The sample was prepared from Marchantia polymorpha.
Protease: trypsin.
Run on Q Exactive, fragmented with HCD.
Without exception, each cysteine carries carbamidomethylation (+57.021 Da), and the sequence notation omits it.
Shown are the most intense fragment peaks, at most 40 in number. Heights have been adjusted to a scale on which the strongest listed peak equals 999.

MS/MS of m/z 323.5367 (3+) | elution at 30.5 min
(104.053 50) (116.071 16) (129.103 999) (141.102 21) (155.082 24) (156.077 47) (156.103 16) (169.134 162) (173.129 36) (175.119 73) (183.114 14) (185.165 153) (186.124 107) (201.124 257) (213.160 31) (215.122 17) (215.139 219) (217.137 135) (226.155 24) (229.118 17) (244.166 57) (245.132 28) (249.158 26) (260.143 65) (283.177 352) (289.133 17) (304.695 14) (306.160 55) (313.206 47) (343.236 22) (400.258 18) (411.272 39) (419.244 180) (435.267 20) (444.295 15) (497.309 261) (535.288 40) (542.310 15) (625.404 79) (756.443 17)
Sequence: VLMKPGKPV (prob. 99%)
Precursor error: -0.6 ppm | Bond coverage: 7 of 8 | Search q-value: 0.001 | Specificity: one end was not made by the enzyme | Order taken from the database: P8-V9
Ion assignments:
(104.053 50)[imm. M] (116.071 16)[unassigned] (129.103 999)[unassigned] (141.102 21)[unassigned] (155.082 24)[unassigned] (156.077 47)[unassigned] (156.103 16)[unassigned] (169.134 162)[unassigned] (173.129 36)[unassigned] (175.119 73)[unassigned] (183.114 14)[unassigned] (185.165 153)[a2] (186.124 107)[unassigned] (201.124 257)[unassigned] (213.160 31)[b2] (215.122 17)[unassigned] (215.139 219)[y2] (217.137 135)[unassigned] (226.155 24)[unassigned] (229.118 17)[unassigned] (244.166 57)[unassigned] (245.132 28)[unassigned] (249.158 26)[y5 2+] (260.143 65)[unassigned] (283.177 352)[internal KPG] (289.133 17)[unassigned] (304.695 14)[y6-NH3 2+] (306.160 55)[unassigned] (313.206 47)[y6 2+] (343.236 22)[y3] (400.258 18)[y4] (411.272 39)[internal KPGK] (419.244 180)[unassigned] (435.267 20)[y8 2+] (444.295 15)[unassigned] (497.309 261)[y5] (535.288 40)[unassigned] (542.310 15)[unassigned] (625.404 79)[y6] (756.443 17)[y7]